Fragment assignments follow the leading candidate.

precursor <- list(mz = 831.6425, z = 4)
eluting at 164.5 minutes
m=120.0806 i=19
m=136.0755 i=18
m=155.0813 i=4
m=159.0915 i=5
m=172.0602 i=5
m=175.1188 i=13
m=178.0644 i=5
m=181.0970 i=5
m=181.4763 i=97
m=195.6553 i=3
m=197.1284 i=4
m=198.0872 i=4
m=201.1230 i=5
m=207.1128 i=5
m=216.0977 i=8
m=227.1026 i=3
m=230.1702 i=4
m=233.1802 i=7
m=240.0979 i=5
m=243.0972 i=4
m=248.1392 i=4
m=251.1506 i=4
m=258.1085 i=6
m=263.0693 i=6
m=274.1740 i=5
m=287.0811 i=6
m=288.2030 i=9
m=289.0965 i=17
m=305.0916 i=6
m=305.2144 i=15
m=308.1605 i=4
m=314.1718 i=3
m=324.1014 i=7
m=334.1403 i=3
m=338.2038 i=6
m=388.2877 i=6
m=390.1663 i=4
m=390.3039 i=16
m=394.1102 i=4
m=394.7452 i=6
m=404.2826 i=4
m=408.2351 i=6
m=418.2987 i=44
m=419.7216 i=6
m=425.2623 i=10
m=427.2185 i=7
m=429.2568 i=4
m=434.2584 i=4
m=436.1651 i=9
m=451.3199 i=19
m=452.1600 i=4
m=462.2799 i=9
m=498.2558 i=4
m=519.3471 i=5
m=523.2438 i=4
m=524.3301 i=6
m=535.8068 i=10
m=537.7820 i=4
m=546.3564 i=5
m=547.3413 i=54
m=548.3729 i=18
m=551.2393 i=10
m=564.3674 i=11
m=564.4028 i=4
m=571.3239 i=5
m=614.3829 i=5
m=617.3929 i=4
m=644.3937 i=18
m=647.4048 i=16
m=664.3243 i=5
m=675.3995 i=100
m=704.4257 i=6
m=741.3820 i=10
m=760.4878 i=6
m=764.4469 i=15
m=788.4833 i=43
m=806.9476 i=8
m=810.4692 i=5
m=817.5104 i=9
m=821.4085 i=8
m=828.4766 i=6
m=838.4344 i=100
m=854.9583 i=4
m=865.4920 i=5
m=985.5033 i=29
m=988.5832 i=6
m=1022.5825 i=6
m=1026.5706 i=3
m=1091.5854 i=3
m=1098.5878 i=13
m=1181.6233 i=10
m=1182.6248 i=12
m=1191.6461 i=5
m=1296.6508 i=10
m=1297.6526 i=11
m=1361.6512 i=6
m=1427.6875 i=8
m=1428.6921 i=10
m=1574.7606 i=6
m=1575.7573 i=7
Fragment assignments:
120.0806	Imm-F
136.0755	Imm-Y
155.0813	internal-PG
175.1188	y1
198.0872	internal-SGA-H2O
216.0977	internal-SGA
240.0979	internal-EQ-H2O
251.1506	internal-HL
258.1085	internal-EQ
263.0693	internal-M[Oxidation]D
287.0811	internal-C[Carbamidomethyl]SG-H2O
288.2030	y2
289.0965	internal-C[Carbamidomethyl]Q
305.0916	internal-C[Carbamidomethyl]SG
305.2144	intact tag
324.1014	internal-YC[Carbamidomethyl]
390.3039	a1
394.1102	internal-M[Oxidation]DM
408.2351	y3-NH3
418.2987	b1
419.7216	y7++
425.2623	y3
436.1651	internal-C[Carbamidomethyl]QF
452.1600	internal-YC[Carbamidomethyl]Q
519.3471	a2
524.3301	y4
547.3413	b2
551.2393	internal-PGC[Carbamidomethyl]VH
647.4048	a3
664.3243	y11-NH3++
675.3995	b3
741.3820	y6
760.4878	a4
788.4833	b4
821.4085	y7-NH3
838.4344	y7
985.5033	y8
1098.5878	y9
1427.6875	y12-CH4SO
1428.6921	y12-CH4SO M+1
1574.7606	y13-CH4SO
1575.7573	y13-CH4SO M+1
Rank 1: [TMTpro]-IEQLC[Carbamidomethyl]SGAAYC[Carbamidomethyl]QFM[Oxidation]DMLFPGC[Carbamidomethyl]VHLR, probability 60%; alternatively [TMTpro]-IEQLC[Carbamidomethyl]SGAAYC[Carbamidomethyl]QFMDM[Oxidation]LFPGC[Carbamidomethyl]VHLR, probability 35%

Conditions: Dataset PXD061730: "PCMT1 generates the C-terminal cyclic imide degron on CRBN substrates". Species listed for the study: Homo sapiens and Mus musculus. Recorded for this sample: run type: fraction series; material: hippocampus; tmt channels: wild type and Crbn knockout mice (4 each); fraction: 14. The peptides result from digestion with trypsin. Setup: Orbitrap Eclipse, HCD.